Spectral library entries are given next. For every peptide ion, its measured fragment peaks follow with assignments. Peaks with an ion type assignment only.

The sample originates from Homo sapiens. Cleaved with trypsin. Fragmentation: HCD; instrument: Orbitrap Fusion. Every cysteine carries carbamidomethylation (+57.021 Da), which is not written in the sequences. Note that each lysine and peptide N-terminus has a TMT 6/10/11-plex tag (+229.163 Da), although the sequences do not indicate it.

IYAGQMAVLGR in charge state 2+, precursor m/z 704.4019
136.075;10 [imm(Y)] 158.092;10 [y1-NH3+]
175.119;31 [y1+] 215.114;8 [y2-NH3+]
230.170;100 [tag ion] 232.140;6 [y2+]
315.258;33 [a1+] 328.197;6 [y3-NH3+]
343.253;33 [b1+] 345.225;7 [y3+]
478.320;5 [a2+] 506.316;13 [b2+]
515.325;7 [y5+] 577.353;9 [b3+]
634.377;8 [b4+] 646.365;4 [y6+]
762.433;35 [b5+] 831.449;15 [y8+]
893.471;18 [b6+] 902.491;17 [y9+]
964.511;22 [b7+] 1063.575;9 [b8+]
1065.549;48 [y10+]
Estimated probability: 99%

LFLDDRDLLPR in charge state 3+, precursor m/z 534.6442
120.080;27 [imm(F)] 175.118;25 [y1+]
230.170;100 [tag ion] 255.144;31 [y2-NH3+]
272.170;20 [y2+] 343.254;23 [b1+]
385.238;32 [y6++] 442.749;64 [y7++]
490.325;22 [b2+] 498.342;20 [y4+]
552.797;19 [b7++] 613.361;18 [y5+]
718.427;34 [b4+]
Estimated probability: 99%